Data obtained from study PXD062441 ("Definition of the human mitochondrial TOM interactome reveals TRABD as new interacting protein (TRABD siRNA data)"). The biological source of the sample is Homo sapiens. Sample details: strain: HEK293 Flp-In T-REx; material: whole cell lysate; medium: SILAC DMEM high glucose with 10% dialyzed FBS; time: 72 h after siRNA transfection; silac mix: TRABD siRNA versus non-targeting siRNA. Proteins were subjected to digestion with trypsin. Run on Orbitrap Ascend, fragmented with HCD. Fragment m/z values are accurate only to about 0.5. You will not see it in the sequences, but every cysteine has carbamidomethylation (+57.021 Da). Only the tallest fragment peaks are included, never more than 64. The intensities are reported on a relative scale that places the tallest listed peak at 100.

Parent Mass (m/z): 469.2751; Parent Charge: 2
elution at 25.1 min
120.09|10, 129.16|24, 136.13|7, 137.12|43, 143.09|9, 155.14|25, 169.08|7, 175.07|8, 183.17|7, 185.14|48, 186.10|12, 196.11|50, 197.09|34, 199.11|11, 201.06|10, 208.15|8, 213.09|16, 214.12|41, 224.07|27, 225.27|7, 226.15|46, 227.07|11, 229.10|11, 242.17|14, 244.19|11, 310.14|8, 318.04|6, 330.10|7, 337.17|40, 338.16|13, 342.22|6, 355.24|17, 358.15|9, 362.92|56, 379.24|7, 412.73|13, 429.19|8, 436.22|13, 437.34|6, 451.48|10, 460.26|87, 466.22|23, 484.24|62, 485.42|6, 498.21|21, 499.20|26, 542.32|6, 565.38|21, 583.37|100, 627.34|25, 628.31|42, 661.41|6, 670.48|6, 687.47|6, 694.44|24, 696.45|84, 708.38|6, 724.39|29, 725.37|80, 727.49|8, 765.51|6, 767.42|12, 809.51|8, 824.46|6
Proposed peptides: {"QIIVEEAK(+8.01)": "confident"}
Mods: a heavy SILAC label on K8
Calculated mass: 936.5371 Da
Error: -1.6 ppm
Backbone bonds with an ion: 6 of 7
Protein: Cofilin-2 (CFL2, Q9Y281)
Protein's organism: Homo sapiens
Order not fixed by the main ion series: none
Ion assignments:
120.09|10 n/a, 129.16|24 n/a, 136.13|7 n/a, 137.12|43 y1-H2O, 143.09|9 n/a, 155.14|25 y1, 169.08|7 n/a, 175.07|8 n/a, 183.17|7 n/a, 185.14|48 n/a, 186.10|12 n/a, 196.11|50 n/a, 197.09|34 n/a, 199.11|11 n/a, 201.06|10 n/a, 208.15|8 y2-H2O, 213.09|16 n/a, 214.12|41 a2, 224.07|27 b2-H2O, 225.27|7 n/a, 226.15|46 y2, 227.07|11 n/a, 229.10|11 n/a, 242.17|14 b2, 244.19|11 n/a, 310.14|8 n/a, 318.04|6 n/a, 330.10|7 n/a, 337.17|40 b3-H2O or y3-H2O, 338.16|13 n/a, 342.22|6 n/a, 355.24|17 y3 or b3, 358.15|9 n/a, 362.92|56 n/a, 379.24|7 n/a, 412.73|13 n/a, 429.19|8 n/a, 436.22|13 b4-H2O, 437.34|6 n/a, 451.48|10 n/a, 460.26|87 precursor-H2O(2+), 466.22|23 y4-H2O, 484.24|62 y4, 485.42|6 y4 iso1, 498.21|21 n/a, 499.20|26 n/a, 542.32|6 n/a, 565.38|21 b5-H2O, 583.37|100 y5, 627.34|25 n/a, 628.31|42 n/a, 661.41|6 n/a, 670.48|6 n/a, 687.47|6 n/a, 694.44|24 b6-H2O, 696.45|84 y6, 708.38|6 n/a, 724.39|29 n/a, 725.37|80 n/a, 727.49|8 n/a, 765.51|6 b7-H2O, 767.42|12 n/a, 809.51|8 y7, 824.46|6 n/a